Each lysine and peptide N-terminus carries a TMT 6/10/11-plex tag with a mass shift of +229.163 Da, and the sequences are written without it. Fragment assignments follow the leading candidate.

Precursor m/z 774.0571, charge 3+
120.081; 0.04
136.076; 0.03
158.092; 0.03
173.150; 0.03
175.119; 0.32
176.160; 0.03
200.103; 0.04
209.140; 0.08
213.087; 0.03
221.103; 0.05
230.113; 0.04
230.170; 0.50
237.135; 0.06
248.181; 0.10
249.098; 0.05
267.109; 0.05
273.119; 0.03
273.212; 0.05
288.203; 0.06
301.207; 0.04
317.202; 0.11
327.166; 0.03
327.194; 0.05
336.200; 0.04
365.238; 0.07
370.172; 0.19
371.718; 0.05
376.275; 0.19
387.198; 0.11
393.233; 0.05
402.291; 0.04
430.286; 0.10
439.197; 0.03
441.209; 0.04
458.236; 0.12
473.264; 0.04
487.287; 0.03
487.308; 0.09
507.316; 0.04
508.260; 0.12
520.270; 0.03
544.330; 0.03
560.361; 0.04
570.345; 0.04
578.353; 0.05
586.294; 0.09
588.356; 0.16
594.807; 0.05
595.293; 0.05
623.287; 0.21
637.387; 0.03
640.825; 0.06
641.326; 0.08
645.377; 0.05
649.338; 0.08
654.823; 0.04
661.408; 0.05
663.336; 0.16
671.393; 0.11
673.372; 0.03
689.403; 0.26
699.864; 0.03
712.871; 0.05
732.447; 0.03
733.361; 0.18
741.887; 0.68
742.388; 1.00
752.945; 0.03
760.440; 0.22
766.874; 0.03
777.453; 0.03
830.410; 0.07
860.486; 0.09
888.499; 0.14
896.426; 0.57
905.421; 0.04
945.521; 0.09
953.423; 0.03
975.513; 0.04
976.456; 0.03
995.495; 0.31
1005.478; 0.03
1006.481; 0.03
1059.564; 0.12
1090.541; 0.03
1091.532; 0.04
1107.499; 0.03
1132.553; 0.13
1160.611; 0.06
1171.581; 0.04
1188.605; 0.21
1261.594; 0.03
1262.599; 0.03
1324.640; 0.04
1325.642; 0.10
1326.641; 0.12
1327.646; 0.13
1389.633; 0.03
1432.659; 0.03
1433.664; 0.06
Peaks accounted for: immonium F = 120.081, immonium Y = 136.076, y1-NH3 = 158.092, y1 = 175.119, int. AQ = 200.103, int. HV-CO = 209.140, int. PD = 213.087, tag ion = 230.170, int. HV = 237.135, int. EH-H2O = 249.098, int. EH = 267.109, y2-NH3 = 273.119, b1 = 317.202, y3-NH3 = 370.172, y3 = 387.198, a2 = 402.291, b2 = 430.286, int. YFQ = 439.197, y4-NH3 = 441.209, y4 = 458.236, b3 = 487.308, a4 = 560.361, b4-H2O = 570.345, y5 = 586.294, b4 = 588.356, b11-NH3++ = 654.823, a5 = 661.408, b11++ = 663.336, b5-H2O = 671.393, b5 = 689.403, b12++ = 712.871, a6 = 732.447, y6 = 733.361, b6 = 760.440, b7 = 888.499, y7 = 896.426, b8 = 945.521, y8 = 995.495, b9 = 1059.564, y9 = 1132.553, a10 = 1160.611, b10-NH3 = 1171.581, b10 = 1188.605, y10 = 1261.594, y10 13C = 1262.599, y12 = 1432.659
Shortlist:
1. SIGTTAQGNEHVYFQAPDR	high, 99%
Source protein: Laminin subunit gamma-1 (LanB2, P15215); Protein positions: 565-583; Protein's organism: Drosophila melanogaster; Order not fixed by the main ion series: P17-D18

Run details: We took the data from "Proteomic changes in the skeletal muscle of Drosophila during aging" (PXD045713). organism=Drosophila melanogaster. The sample: run type: fraction series; strain: w1118; material: thorax (skeletal muscle), male; mixed conditions: age 1 week and 8 weeks; fraction: 14. Digestion was done with trypsin. Setup: Orbitrap Fusion, HCD.